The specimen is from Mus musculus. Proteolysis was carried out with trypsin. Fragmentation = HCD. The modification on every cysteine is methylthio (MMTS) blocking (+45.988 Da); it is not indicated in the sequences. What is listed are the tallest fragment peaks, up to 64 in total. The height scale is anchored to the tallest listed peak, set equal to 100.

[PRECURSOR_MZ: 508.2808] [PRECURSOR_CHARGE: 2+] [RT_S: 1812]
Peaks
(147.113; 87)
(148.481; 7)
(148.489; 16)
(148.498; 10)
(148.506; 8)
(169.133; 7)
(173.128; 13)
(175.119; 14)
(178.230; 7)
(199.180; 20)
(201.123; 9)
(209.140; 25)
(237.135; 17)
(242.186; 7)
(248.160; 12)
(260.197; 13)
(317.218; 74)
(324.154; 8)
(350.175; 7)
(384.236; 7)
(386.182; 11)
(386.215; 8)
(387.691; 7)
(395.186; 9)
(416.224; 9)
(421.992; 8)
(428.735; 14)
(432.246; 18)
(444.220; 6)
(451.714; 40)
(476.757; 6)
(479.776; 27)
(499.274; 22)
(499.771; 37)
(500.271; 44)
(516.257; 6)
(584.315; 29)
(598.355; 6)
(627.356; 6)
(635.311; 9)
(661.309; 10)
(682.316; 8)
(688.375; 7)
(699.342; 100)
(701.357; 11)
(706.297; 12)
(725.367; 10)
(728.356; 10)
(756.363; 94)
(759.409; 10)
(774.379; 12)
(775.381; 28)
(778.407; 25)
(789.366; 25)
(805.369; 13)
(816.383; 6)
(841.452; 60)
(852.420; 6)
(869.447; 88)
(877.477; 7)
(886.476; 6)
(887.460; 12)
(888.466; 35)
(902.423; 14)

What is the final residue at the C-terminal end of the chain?
Lysine (K)

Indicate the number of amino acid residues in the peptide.
Peptide length = 9 residues.

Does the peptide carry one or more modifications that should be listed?
No, nothing to report.

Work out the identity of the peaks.
699.342 b6, 756.363 b7, 869.447 b8, 147.113 y1, 317.218 y3, 841.452 a8, 500.271 p-NH3++ 13C, 499.771 p-NH3++, 584.315 b5, 499.274 p-H2O++, 432.246 y4, 260.197 y2, 728.356 y7-H2O, 682.316 b6-NH3, 350.175 b6++, 384.236 b3, 242.186 y2-H2O, 852.420 b8-NH3

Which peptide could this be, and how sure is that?
RINAEDGLK (prob. 0.99)

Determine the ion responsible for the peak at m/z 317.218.
The ion observed at m/z 317.218 is y3. It represents the last 3 residues (GLK), charge 1+.